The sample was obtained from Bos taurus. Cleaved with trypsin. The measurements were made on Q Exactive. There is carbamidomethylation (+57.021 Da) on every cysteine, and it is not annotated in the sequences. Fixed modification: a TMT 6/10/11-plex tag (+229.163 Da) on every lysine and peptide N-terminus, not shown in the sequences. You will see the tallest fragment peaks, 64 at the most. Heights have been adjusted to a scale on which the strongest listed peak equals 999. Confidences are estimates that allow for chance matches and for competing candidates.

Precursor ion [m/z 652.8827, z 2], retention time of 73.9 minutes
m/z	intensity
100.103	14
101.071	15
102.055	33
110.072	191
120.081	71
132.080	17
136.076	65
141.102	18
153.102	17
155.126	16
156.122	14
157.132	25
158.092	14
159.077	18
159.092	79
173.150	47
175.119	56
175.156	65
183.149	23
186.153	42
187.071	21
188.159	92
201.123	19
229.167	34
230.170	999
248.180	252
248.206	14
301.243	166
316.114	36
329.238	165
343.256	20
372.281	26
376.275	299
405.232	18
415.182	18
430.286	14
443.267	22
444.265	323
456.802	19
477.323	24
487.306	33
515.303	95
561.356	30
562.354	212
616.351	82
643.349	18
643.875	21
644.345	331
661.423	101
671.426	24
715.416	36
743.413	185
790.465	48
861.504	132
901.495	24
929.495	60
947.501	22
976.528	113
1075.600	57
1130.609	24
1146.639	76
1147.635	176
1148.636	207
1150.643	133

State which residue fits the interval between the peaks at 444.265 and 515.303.
The difference is 71.038, which corresponds to alanine (A), residue mass 71.037.

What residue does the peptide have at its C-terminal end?
Lysine [K].

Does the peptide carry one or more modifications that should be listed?
No, none.

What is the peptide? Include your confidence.
1) VDAEVWK [confident, 99%]

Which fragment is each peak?
y_1 376.275, y_2 562.354, y_3 661.423, y_4 790.465, y_5 861.504, y_6 976.528, b_1 329.238, b_2 444.265, b_3 515.303, b_4 644.345, b_5 743.413, b_6 929.495, a_1 301.243, a_3 487.306, a_4 616.351, a_5 715.416, a_6 901.495, precursor-H2O(2+) 643.875, int. DA-CO 159.077, int. DA 187.071, int. DAE 316.114, int. DAEV 415.182, imm(E) 102.055, imm(W) 159.092, whole tag 230.170

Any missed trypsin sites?
None present.